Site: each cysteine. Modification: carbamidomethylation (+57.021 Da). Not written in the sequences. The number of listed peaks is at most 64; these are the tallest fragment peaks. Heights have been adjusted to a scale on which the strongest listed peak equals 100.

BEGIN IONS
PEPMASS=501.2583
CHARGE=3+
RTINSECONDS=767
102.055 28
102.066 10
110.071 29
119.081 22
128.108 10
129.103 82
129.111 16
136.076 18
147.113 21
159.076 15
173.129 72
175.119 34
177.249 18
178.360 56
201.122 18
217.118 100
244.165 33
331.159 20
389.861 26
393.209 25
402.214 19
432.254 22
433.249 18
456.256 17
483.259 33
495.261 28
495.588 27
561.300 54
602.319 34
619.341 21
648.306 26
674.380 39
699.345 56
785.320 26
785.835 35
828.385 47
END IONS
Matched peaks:
175.119,y(1) +R
432.254,y(3) +KE
561.300,y(4) +E
674.380,y(5) +L
402.214,y(6)^2 +E
456.256,b(4)
699.345,b(6) +QD
828.385,b(7) +E
393.209,y(6)-H2O^2
495.261,precursor-H2O^3
495.588,precursor-NH3^3
102.055,imm E
Call: IRGEQDELEKER (prob. 99%)
Mods: none
Chemical formula: C61H104N20O24
Calculated monoisotopic mass: 1500.7532 Da
Precursor error: -0.1 ppm
Matched intensity: 34%
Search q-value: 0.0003
Species: Vibrio cholerae
Residues the ladder does not order: I1-E4, Q5-D6, K10-E11

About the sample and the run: Origin (species): Vibrio cholerae O1 biovar El Tor str. N16961. Conditions of this sample: strain: N16961; material: membrane fraction; fraction: gel band 10. The sample was digested using trypsin. Note that the instrument was Orbitrap Fusion Lumos.